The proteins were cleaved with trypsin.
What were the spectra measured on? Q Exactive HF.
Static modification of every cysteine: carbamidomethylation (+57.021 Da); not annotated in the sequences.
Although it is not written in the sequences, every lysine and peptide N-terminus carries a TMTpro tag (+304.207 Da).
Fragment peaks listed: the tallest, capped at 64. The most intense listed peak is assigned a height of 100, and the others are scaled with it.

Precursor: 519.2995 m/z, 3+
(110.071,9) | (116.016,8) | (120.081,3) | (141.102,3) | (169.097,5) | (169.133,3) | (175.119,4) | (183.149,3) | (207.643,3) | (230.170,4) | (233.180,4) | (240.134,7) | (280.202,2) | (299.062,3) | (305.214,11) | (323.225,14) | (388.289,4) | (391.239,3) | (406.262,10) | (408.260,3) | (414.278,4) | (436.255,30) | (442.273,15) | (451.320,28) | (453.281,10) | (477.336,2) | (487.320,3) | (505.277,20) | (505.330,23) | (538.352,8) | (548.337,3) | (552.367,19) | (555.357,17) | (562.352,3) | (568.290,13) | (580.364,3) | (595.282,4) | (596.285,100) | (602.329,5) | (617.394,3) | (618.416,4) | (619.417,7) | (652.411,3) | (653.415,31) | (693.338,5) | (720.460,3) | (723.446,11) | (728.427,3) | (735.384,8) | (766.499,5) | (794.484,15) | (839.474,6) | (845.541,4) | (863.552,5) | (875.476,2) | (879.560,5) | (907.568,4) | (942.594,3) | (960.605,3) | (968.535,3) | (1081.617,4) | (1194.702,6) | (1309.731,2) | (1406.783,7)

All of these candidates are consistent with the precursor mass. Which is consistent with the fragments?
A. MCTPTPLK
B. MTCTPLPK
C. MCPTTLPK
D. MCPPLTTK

Select D (MCPPLTTK). b and y ions that find a matching peak: 4 for A, 2 for B, 6 for C and 9 for D.

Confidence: confident
Peak identities:
y1+ +K	451.32
y2+ +T	552.37
y3+ +T	653.42
y4+ +L	766.50
y5+ +P	863.55
y6+ +P	960.61
b1+ +M	436.26
b2+ +C	596.29
b3+ +P	693.34
y5-H2O+	845.54
y6-H2O+	942.59
a1+	408.26
a2+	568.29
cleaved tag	305.21